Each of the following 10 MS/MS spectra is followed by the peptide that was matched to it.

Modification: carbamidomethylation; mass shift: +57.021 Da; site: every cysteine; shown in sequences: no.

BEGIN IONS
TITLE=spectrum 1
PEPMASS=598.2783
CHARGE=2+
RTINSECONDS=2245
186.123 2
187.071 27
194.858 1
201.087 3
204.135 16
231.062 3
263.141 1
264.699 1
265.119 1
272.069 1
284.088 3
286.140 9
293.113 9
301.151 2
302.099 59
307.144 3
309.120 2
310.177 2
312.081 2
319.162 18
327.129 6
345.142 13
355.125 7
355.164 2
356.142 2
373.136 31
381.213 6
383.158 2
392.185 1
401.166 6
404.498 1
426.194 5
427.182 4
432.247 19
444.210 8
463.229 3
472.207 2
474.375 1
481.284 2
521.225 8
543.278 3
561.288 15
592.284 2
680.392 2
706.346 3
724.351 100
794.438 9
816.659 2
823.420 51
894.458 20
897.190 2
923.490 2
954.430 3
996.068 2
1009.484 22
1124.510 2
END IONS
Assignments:
186.123 y2-H2O
187.071 b2
204.135 y2
231.062 internal DD
263.141 internal VY
265.119 internal YE-CO
284.088 b3-H2O
286.140 internal DAV
293.113 internal YE
301.151 y3-H2O
302.099 b3
319.162 y3
345.142 a4
355.125 b4-H2O
373.136 b4
392.185 internal VYE
401.166 internal DDAV
432.247 y4
444.210 a5
472.207 b5
521.225 internal YELD
543.278 y5-H2O
561.288 y5
706.346 y6-H2O
724.351 y6
823.420 y7
894.458 y8
1009.484 y9
1124.510 y10
Best match: ADDAVYELDGK
How sure: 99%
Calculated monoisotopic mass: 1194.5404 Da | Share of listed intensity explained: 87% | Observed mass: 1194.542 Da

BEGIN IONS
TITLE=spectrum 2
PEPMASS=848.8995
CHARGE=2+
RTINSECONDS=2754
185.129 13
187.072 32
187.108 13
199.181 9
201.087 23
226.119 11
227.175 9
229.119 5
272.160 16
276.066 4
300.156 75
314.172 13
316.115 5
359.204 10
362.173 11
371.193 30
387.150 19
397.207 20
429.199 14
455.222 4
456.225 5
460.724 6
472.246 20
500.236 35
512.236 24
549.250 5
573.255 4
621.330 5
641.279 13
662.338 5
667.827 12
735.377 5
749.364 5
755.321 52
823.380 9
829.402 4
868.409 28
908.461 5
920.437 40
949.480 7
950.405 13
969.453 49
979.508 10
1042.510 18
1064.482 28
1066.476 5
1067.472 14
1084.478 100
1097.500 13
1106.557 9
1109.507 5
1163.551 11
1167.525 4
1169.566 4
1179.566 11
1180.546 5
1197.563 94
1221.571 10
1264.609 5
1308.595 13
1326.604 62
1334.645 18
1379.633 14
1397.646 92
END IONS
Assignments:
185.129 internal AI
187.072 b2
201.087 internal AE
229.119 internal LD
272.160 a3
300.156 b3
314.172 internal IAE
371.193 b4
397.207 y3
429.199 internal AELD
500.236 b5
512.236 y4
641.279 y5
755.321 y6
829.402 b8
868.409 y7
969.453 y8
1066.476 y9-H2O
1084.478 y9
1180.546 y10-NH3
1197.563 y10
1308.595 y11-H2O
1326.604 y11
1379.633 y12-H2O
1397.646 y12
Best match: DAIAELDTLNEDSYK
How sure: 99%
Calculated monoisotopic mass: 1695.7839 Da | Share of listed intensity explained: 67% | Observed mass: 1695.784 Da

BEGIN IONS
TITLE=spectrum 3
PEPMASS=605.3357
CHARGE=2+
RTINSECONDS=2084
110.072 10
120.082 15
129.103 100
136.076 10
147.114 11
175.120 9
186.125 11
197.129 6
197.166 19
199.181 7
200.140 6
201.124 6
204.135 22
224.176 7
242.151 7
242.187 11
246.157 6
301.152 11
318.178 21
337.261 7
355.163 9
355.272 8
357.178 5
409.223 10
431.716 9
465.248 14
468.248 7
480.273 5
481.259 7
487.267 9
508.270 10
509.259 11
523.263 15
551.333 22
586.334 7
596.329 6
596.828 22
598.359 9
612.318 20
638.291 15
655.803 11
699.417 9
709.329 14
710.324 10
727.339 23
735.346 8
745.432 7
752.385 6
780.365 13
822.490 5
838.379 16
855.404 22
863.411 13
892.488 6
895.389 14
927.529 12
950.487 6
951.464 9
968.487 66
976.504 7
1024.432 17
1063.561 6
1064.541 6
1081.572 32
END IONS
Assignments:
120.082 imm. F
129.103 y1-H2O
147.114 y1
186.125 y2-H2O
204.135 y2
224.176 b2-H2O
242.151 internal LQ
242.187 b2
301.152 y3-NH3
318.178 y3
337.261 b3-H2O
355.272 b3
357.178 internal LQD
465.248 y4
596.329 p-H2O 2+
596.828 p-NH3 2+
598.359 b5
612.318 y5
709.329 y6-H2O
710.324 y6-NH3
727.339 y6
745.432 b6
838.379 y7-NH3
855.404 y7
951.464 y8-NH3
968.487 y8
1063.561 b9
1064.541 y9-NH3
1081.572 y9
Best match: KLLQDFFNGK
How sure: 99%
Calculated monoisotopic mass: 1208.6554 Da | Share of listed intensity explained: 60% | Observed mass: 1208.657 Da

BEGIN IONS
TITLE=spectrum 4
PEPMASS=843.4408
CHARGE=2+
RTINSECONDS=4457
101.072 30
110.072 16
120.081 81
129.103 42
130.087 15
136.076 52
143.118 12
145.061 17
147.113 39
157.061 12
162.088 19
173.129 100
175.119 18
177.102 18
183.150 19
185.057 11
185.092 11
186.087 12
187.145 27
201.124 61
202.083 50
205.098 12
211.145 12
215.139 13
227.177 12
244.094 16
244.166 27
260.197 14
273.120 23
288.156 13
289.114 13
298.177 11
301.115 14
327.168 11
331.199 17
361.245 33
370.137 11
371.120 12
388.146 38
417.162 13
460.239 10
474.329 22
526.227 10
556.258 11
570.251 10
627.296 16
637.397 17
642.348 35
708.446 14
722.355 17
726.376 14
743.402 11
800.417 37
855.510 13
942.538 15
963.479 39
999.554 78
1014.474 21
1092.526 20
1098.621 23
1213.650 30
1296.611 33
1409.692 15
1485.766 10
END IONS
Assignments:
101.072 imm. Q
120.081 imm. F
129.103 y1-H2O
130.087 y1-NH3
136.076 imm. Y
145.061 internal SG
147.113 y1
173.129 a2
186.087 internal GQ
187.145 internal LT-CO
201.124 b2
215.139 internal LT
244.094 internal QD
260.197 y2
273.120 internal SGQ
288.156 b3
301.115 internal GQD
327.168 b4-H2O
361.245 y3
388.146 internal SGQD
474.329 y4
570.251 b6-H2O
637.397 y5
942.538 y8
999.554 y9
1098.621 y10
1213.650 y11
1485.766 y14
Best match: SLSGQDVGSFAYLTIK
How sure: 99%
Calculated monoisotopic mass: 1684.8672 Da | Share of listed intensity explained: 57% | Observed mass: 1684.867 Da

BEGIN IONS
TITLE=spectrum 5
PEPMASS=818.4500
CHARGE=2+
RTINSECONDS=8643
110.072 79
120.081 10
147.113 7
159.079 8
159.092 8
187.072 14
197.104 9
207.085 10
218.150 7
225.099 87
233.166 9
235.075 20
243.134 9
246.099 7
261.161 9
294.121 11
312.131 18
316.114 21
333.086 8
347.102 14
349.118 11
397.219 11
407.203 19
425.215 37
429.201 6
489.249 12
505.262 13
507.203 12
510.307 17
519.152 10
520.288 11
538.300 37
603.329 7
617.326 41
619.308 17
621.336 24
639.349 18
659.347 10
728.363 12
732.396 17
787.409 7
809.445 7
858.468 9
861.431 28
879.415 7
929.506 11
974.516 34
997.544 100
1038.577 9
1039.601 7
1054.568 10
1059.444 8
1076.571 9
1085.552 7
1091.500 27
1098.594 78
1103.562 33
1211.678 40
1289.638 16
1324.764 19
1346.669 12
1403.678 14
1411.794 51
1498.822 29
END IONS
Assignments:
110.072 imm. H
197.104 a2
207.085 b2-H2O
225.099 b2
294.121 b3-H2O
312.131 b3
397.219 a4
407.203 b4-H2O
425.215 b4
510.307 a5
520.288 b5-H2O
538.300 b5
621.336 b6-H2O
639.349 b6
659.347 y6
787.409 y7
809.445 p-H2O 2+
997.544 y9
1098.594 y10
1211.678 y11
1324.764 y12
1411.794 y13
1498.822 y14
Best match: HSSLITPLQAVAQRD
How sure: 99%
Calculated monoisotopic mass: 1634.8740 Da | Share of listed intensity explained: 57% | Observed mass: 1634.885 Da

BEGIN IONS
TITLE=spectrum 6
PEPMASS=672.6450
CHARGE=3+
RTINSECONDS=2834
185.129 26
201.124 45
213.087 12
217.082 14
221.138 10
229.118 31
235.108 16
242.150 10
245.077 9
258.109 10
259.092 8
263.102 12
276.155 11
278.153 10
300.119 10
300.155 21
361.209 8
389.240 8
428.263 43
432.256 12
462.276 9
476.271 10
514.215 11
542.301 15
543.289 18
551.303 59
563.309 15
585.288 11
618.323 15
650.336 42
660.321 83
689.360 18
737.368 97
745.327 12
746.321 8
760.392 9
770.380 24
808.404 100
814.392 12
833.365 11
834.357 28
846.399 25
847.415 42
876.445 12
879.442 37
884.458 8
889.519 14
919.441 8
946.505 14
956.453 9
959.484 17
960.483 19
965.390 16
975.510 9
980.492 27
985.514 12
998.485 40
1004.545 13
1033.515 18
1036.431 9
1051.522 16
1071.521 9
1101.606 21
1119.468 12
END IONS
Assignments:
185.129 b2
276.155 y2
300.155 b3
389.240 y3
476.271 y4
563.309 y5
650.336 y6
737.368 y7
808.404 y8
834.357 b7
879.442 y9
965.390 b8
980.492 y10
1033.515 y11-H2O
1036.431 b9
1051.522 y11
1119.468 b10-H2O
Best match: ALDFEQ[+0.9840]EMATAASSSSLEK
How sure: 99%
Calculated monoisotopic mass: 2014.9041 Da | Share of listed intensity explained: 37% | Observed mass: 2014.913 Da

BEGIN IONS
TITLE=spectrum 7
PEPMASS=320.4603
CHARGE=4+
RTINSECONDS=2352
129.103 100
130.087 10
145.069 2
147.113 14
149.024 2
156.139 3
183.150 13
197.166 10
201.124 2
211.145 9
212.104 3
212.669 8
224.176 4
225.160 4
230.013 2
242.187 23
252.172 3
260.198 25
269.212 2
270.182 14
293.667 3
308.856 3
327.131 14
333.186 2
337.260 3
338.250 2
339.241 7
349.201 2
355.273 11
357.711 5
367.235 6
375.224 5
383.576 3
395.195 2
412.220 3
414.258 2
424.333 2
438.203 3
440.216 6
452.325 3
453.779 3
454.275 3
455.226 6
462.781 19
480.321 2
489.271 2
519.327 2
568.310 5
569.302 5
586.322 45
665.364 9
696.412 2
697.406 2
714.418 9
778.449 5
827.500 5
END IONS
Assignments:
129.103 y1-H2O
130.087 y1-NH3
147.113 y1
183.150 internal LP-CO
211.145 internal LP
212.104 internal PN
224.176 b2-H2O
225.160 b2-NH3
242.187 b2
260.198 y2
293.667 y5 2+
308.856 y8 3+
327.131 internal PND
337.260 b3-H2O
338.250 b3-NH3
339.241 internal KLP
349.201 y6-NH3 2+
355.273 b3
357.711 y6 2+
375.224 y3
414.258 y7 2+
424.333 a4
440.216 internal PNDL
452.325 b4
453.779 y8-H2O 2+
454.275 y8-NH3 2+
455.226 internal KPND
462.781 y8 2+
489.271 y4
519.327 y9 2+
568.310 y5-H2O
569.302 y5-NH3
586.322 y5
665.364 internal PLKPND
696.412 y6-H2O
714.418 y6
827.500 y7
Best match: IKLPLKPNDLK
How sure: 99%
Calculated monoisotopic mass: 1277.8071 Da | Share of listed intensity explained: 84% | Observed mass: 1277.812 Da

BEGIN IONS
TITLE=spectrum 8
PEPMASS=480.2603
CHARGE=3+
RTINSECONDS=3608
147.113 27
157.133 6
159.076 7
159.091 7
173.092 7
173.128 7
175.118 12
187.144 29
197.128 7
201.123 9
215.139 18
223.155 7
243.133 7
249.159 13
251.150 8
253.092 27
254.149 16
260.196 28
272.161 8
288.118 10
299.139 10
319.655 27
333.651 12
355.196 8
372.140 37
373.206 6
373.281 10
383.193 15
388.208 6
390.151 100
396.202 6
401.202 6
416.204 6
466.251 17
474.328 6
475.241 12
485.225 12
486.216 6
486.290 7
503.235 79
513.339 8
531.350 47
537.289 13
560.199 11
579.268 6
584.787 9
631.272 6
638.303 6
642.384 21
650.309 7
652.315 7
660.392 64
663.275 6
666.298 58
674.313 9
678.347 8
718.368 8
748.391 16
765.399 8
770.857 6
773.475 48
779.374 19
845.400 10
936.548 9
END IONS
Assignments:
147.113 y1
159.076 internal GT
187.144 y3 2+
197.128 internal TL-H2O
215.139 internal TL
223.155 internal HI-CO
243.133 internal LE
251.150 internal HI
253.092 b2
254.149 internal GTL-H2O
260.196 y2
272.161 internal GTL
288.118 internal EGT
333.651 b5 2+
372.140 b3-H2O
373.281 y3
388.208 internal HHI
390.151 b3
401.202 internal LEGT
474.328 y4
475.241 a4
485.225 b4-H2O
503.235 b4
513.339 y5-H2O
531.350 y5
638.303 a5
642.384 y6-H2O
660.392 y6
666.298 b5
773.475 y7
779.374 b6
Best match: DHHIYLEGTLLK
How sure: 99%
Calculated monoisotopic mass: 1437.7616 Da | Share of listed intensity explained: 71% | Observed mass: 1437.759 Da

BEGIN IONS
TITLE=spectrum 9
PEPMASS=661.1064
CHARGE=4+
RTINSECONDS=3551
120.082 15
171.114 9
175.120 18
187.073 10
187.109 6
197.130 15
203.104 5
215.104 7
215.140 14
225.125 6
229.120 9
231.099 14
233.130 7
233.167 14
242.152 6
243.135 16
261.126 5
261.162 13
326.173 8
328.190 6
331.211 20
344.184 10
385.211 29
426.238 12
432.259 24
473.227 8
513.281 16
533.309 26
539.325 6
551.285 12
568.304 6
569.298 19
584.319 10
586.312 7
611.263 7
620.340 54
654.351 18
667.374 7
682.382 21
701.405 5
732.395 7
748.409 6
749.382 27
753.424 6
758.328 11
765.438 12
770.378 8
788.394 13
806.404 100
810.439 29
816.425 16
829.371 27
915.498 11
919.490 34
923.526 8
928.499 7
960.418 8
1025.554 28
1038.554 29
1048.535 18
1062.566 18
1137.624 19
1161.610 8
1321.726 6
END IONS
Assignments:
171.114 b2
175.120 y1
187.073 internal GE
187.109 internal VD-CO
197.130 internal LT-H2O
203.104 internal TT
215.104 internal VD
215.140 internal LT
225.125 internal EL-H2O
229.120 internal ID
231.099 internal TE
242.152 internal LQ
243.135 internal EL
326.173 internal LTE-H2O
328.190 internal IDV
331.211 y3
344.184 internal LTE
385.211 b4
426.238 internal PSLQ
432.259 y4
473.227 internal TELE
533.309 y5
539.325 internal PSLQI
551.285 b6-H2O
569.298 b6
620.340 y6
654.351 internal PSLQID
682.382 b7
749.382 y7
788.394 y8-H2O
806.404 y8
810.439 b8
919.490 y9
923.526 b9
1038.554 b10
1048.535 y10
1137.624 b11
1161.610 y11
Best match: LGVDPSLQIDVLTELELGESTTGVR
How sure: 99%
Calculated monoisotopic mass: 2640.3858 Da | Share of listed intensity explained: 71% | Observed mass: 2640.396 Da

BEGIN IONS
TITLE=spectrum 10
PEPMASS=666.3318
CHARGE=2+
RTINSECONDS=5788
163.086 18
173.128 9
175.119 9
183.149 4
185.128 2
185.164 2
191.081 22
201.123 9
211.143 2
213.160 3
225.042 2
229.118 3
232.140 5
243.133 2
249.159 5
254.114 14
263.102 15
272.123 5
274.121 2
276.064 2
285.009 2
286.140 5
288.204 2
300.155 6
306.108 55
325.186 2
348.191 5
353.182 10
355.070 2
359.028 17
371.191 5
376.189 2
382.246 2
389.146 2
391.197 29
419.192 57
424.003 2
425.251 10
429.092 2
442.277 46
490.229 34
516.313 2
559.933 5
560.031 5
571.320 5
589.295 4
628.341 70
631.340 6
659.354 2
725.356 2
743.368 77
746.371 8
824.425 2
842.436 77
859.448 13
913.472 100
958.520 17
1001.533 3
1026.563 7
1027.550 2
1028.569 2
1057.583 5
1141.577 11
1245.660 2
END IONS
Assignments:
163.086 a1
175.119 y1
183.149 internal PL-CO
185.128 internal IA
191.081 b1
201.123 internal DI-CO
211.143 internal PL
229.118 internal DI
232.140 y2
272.123 internal VDG
286.140 internal AVD
300.155 internal DIA
306.108 b2
391.197 a3
419.192 b3
425.251 y4-NH3
442.277 y4
490.229 b4
571.320 y5
589.295 b5
628.341 y6
725.356 y7-H2O
743.368 y7
824.425 y8-H2O
842.436 y8
913.472 y9
1026.563 y10
1141.577 y11
Best match: [+43.0058]-FDIAVDGEPLGR
How sure: 99%
Calculated monoisotopic mass: 1330.6517 Da | Share of listed intensity explained: 79% | Observed mass: 1330.649 Da

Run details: The sample originates from Homo sapiens. Frag. method: HCD.